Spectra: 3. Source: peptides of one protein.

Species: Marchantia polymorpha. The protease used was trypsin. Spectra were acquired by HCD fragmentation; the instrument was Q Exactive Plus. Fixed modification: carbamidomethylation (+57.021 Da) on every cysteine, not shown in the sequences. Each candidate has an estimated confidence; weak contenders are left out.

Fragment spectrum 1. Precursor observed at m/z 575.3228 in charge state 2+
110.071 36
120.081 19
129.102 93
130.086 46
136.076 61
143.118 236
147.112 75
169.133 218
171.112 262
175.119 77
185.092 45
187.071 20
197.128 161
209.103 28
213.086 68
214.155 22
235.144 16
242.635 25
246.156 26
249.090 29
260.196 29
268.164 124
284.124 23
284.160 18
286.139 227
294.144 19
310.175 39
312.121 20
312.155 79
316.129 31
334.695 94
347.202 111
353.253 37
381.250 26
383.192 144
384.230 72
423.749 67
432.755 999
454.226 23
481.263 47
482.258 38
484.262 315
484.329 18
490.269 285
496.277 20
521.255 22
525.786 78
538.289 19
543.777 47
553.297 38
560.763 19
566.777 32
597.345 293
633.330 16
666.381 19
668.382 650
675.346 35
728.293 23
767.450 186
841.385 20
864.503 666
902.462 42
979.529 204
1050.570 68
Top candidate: VADPVAIHTAR
Match confidence: 99%
Also possible: none found
Fragment ions: 110.07 H immonium, 143.12 a2, 169.13 internal-PV-CO, 171.11 b2, 175.12 y1, 185.09 internal-DP-CO, 187.07 internal-AD, 197.13 internal-PV, 213.09 internal-DP, 246.16 y2, 268.16 internal-PVA, 284.12 internal-ADP, 286.14 b3, 312.16 internal-DPV, 334.70 y6²⁺, 347.20 y3, 381.25 internal-PVAI, 383.19 b4, 384.23 y7²⁺, 423.75 y8-H2O²⁺, 432.76 y8²⁺, 481.26 y9-H2O²⁺, 482.26 b5, 484.26 y4, 490.27 y9²⁺, 525.79 y10²⁺, 553.30 b6, 597.35 y5, 666.38 b7, 668.38 y6, 767.45 y7, 864.50 y8, 979.53 y9, 1050.57 y10

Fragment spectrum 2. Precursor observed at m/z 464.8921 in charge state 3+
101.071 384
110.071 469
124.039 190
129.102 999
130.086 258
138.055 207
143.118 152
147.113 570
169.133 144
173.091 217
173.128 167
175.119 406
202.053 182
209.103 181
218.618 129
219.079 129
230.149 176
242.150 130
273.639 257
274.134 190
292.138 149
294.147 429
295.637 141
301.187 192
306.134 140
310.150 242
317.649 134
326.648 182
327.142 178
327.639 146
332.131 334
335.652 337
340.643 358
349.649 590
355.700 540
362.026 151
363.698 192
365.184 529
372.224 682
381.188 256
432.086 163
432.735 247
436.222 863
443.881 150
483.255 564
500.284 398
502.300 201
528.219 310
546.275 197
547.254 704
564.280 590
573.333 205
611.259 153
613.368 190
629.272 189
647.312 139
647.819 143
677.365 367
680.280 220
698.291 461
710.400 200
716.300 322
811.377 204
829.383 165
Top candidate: TAHAM[Oxidation]TSLQAAM[Oxidation]K
Match confidence: 99%
Also possible: none found
Fragment ions: 101.07 Q immonium, 110.07 H immonium, 129.10 y1-H2O, 130.09 y1-NH3, 147.11 y1, 173.09 b2, 209.10 internal-AH, 218.62 y4²⁺, 219.08 internal-AM[Oxidation], 230.15 y2-CH4SO, 242.15 internal-LQ, 274.13 y5-NH3²⁺, 292.14 b3-H2O, 294.15 y2, 301.19 y3-CH4SO, 306.13 b6-H2O²⁺, 310.15 b3, 349.65 b7-H2O²⁺, 365.18 y3, 372.22 y4-CH4SO, 381.19 b4, 436.22 y4, 500.28 y5-CH4SO, 528.22 b5, 547.25 y5-NH3, 564.28 y5, 611.26 b6-H2O, 613.37 y6-CH4SO, 629.27 b6, 677.37 y6, 698.29 b7-H2O, 716.30 b7, 811.38 b8-H2O, 829.38 b8

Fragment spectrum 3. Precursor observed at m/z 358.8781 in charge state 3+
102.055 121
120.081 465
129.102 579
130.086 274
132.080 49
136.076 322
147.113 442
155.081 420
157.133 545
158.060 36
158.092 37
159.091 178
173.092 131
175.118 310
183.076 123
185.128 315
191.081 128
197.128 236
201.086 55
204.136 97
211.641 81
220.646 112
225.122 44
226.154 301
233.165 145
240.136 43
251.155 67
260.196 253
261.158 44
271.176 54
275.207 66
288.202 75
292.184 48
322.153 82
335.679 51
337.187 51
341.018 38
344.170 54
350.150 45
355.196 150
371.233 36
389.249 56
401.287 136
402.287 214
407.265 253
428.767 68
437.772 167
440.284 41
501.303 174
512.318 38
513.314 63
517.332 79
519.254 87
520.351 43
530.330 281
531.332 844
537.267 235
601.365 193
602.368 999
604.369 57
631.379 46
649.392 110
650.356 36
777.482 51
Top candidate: EAPKEIFLK
Match confidence: 99%
Also possible: none found
Fragment ions: 102.06 a1, 120.08 F immonium, 129.10 y1-H2O, 130.09 y1-NH3, 147.11 y1, 173.09 a2, 183.08 b2-H2O, 201.09 b2, 204.14 y3²⁺, 260.20 y2, 292.18 y7³⁺, 337.19 internal-PKE-H2O, 355.20 internal-PKE, 389.25 y6²⁺, 407.27 y3, 428.77 y7-H2O²⁺, 437.77 y7²⁺, 520.35 y4, 537.27 b5-H2O, 631.38 y5-H2O, 649.39 y5, 650.36 b6-H2O, 777.48 y6

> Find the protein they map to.
Peptidase M1 leukotriene A4 hydrolase/aminopeptidase C-terminal domain-containing protein (AXG93_3102s1340, A0A176W8A8).

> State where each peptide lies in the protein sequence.
EAPKEIFLK (200-208), TAHAMTSLQAAMK (399-411), VADPVAIHTAR (808-818).

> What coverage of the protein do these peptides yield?
Together they cover 33 out of 1033 residues (3%).